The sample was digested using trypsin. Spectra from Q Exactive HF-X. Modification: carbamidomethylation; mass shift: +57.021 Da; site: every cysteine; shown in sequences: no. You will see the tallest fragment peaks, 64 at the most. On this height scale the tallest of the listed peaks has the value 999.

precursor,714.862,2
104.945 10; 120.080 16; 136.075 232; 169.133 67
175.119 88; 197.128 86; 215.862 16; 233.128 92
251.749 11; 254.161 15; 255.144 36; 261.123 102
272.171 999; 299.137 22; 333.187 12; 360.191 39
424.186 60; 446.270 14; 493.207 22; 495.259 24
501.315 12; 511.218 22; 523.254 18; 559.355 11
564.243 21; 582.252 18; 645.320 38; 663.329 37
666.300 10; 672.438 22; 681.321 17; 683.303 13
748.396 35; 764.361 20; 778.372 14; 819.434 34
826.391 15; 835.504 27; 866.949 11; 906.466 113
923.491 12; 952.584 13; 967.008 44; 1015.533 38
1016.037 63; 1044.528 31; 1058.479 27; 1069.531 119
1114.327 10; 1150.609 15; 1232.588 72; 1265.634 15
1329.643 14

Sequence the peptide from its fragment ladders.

Charge 2+ and m/z 714.862 put the neutral mass of the precursor at 1427.709 Da.

The y series goes from the C-terminus, and its starting value is water plus a proton (19.018):
y1 175.119: +156.101 = R
y2 272.171: +97.052 = P
y? 748.396: +476.225 = residues left unassigned
y? 819.434: +71.038 = A
y? 906.466: +87.032 = S
y? 1069.531: +163.065 = Y
y? 1232.588: +163.057 = Y
y? 1329.643: +97.055 = P
Step from the final y ion to the whole peptide (MH+): 99.07 = V

With a proton (1.007) as the starting point, the b ladder from the N-terminus reads:
b2 197.128: +196.121 = a gap consistent with P + V
b3 360.191: +163.063 = Y
b4 523.254: +163.063 = Y
b6 681.321: +158.067 = a gap consistent with A + S, or G + T

These singly charged ions give only part of the sequence: VPYYSA[476.225]PR.

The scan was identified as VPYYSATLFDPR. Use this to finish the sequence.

476.225 Da is TLFD, whose residues add up to 476.227.
Total: 1427.709 Da calculated, 1427.709 Da from the precursor.

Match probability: 99%
Peak annotations: immonium F at 120.080 | immonium Y at 136.075 | a(2)+ at 169.133 | y(1)+ at 175.119 | b(2)+ at 197.128 | internal PY-CO at 233.128 | y(2)-H2O+ at 254.161 | y(2)-NH3+ at 255.144 | internal PY at 261.123 | y(2)+ at 272.171 | b(3)+ at 360.191 | internal PYY at 424.186 | a(4)+ at 495.259 | internal PYYS at 511.218 | b(4)+ at 523.254 | internal PYYSA at 582.252 | b(6)+ at 681.321 | internal PYYSAT at 683.303 | y(6)+ at 748.396 | b(7)-H2O+ at 764.361 | y(7)+ at 819.434 | y(8)+ at 906.466 | y(9)+ at 1069.531 | y(10)+ at 1232.588 | y(11)+ at 1329.643